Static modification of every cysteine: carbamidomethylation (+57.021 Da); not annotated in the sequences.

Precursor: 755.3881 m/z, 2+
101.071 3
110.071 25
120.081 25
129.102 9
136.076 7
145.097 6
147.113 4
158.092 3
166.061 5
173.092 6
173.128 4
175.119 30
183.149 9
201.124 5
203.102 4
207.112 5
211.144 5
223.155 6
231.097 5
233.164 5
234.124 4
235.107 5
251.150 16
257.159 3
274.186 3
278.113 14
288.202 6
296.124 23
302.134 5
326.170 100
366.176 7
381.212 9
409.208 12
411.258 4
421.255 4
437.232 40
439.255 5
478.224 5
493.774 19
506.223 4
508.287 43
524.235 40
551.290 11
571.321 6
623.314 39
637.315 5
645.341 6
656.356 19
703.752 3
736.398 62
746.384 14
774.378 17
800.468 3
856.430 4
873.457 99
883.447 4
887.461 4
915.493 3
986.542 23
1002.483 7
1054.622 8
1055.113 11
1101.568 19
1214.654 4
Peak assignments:
  101.071 Imm-Q
  110.071 Imm-H
  120.081 Imm-F
  158.092 y1-NH3
  175.119 y1
  183.149 internal-PL-CO
  207.112 internal-SF-CO
  211.144 internal-PL
  223.155 internal-IH-CO
  235.107 internal-SF
  251.150 internal-IH
  257.159 y2-NH3
  274.186 y2
  278.113 b3-H2O
  296.124 b3
  326.170 internal-PLD
  366.176 internal-DIH
  381.212 a4
  409.208 b4
  421.255 y3
  437.232 y7^2+
  439.255 internal-PLDI
  493.774 y8^2+
  506.223 b5-H2O
  508.287 y4
  524.235 b5
  551.290 y9^2+
  623.314 y5
  637.315 b6
  656.356 y11^2+
  736.398 y6
  746.384 prec-H2O^2+
  774.378 b7
  856.430 y7-NH3
  873.457 y7
  887.461 b8
  986.542 y8
  1002.483 b9
  1101.568 y9
  1214.654 y10
Putative peptide: (-17.03)-QSPLDIHLDSFVR (0.99)
Chemical formula: C68H104N18O21
Error: -0.5 ppm
Share of listed intensity explained: 86%
Backbone bonds with an ion: 11 of 12
Protein's organism: Homo sapiens
Stretches of unproven order: Q1-S2

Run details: The material is from Homo sapiens. Experimental condition: material: ejaculated spermatozoa. Digestion: trypsin. Fragmentation used: HCD.